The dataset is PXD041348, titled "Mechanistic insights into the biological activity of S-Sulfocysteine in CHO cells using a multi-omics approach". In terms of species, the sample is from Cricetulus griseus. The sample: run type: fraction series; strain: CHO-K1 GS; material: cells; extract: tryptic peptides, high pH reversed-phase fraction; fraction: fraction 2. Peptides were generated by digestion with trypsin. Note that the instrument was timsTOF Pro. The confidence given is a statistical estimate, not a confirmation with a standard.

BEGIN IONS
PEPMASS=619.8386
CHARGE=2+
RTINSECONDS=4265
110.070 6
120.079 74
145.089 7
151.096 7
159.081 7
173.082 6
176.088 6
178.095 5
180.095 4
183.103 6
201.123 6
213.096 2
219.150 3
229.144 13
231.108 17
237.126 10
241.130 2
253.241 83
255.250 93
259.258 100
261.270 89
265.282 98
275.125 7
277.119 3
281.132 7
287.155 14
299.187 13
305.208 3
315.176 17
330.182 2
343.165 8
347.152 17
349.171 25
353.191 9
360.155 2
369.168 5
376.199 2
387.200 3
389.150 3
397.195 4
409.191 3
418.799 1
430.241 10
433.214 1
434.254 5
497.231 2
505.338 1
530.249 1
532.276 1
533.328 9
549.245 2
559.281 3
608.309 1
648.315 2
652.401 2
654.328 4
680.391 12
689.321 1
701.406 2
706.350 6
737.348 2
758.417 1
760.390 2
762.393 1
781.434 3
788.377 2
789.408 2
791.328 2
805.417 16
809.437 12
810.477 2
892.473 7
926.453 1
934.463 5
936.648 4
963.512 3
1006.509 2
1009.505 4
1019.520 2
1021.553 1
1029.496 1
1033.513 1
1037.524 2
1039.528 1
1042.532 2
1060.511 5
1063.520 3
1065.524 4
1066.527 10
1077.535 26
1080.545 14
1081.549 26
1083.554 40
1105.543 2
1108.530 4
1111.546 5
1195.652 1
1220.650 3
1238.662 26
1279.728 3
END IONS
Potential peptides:
  (tmtpro)-EVFETAT(-h2o)R (30%)
  (tmtpro)-EVFET(-h2o)ATR (5%)
The peaks do not settle the modification site.
Labelled peaks under the best match: imm(F) = 120.079, y2-NH3 = 241.130, y4 = 430.241, b1 = 434.254, b2 = 533.328, y5 = 559.281, a3 = 652.401, b3 = 680.391, y6-NH3 = 689.321, y6 = 706.350, a4 = 781.434, y7 = 805.417, b4 = 809.437, b5-H2O = 892.473, b6-H2O = 963.512, p = 1238.662